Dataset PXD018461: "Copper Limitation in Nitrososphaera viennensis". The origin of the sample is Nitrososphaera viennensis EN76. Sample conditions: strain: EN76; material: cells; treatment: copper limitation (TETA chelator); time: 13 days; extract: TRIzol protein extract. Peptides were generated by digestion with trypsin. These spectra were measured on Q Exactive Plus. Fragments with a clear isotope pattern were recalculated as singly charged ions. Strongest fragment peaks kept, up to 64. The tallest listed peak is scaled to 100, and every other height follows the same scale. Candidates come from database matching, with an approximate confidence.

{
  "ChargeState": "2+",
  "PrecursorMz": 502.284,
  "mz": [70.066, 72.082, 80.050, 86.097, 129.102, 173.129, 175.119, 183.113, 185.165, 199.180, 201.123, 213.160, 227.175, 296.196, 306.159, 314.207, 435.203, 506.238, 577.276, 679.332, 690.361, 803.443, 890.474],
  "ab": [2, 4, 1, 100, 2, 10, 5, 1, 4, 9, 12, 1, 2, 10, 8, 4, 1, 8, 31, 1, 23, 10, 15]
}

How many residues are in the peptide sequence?
The peptide has 9 residues.

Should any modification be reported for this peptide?
No, nothing to report.

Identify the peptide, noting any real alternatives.
ISIIAAEMR
P(correct): 99%

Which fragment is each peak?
[(86.097, "imm(L/I)"), (173.129, "a(2)"), (175.119, "y(1)"), (183.113, "b(2)-H2O"), (199.180, "int(II-CO)"), (201.123, "b(2)"), (227.175, "int(II)"), (296.196, "b(3)-H2O"), (306.159, "y(2)"), (314.207, "b(3)"), (435.203, "y(3)"), (506.238, "y(4)"), (577.276, "y(5)"), (690.361, "y(6)"), (803.443, "y(7)"), (890.474, "y(8)")]

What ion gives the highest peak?
m/z 86.097, ion imm(L/I), the immonium ion of leucine or isoleucine.

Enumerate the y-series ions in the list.
y1, y2, y3, y4, y5, y6, y7 and y8.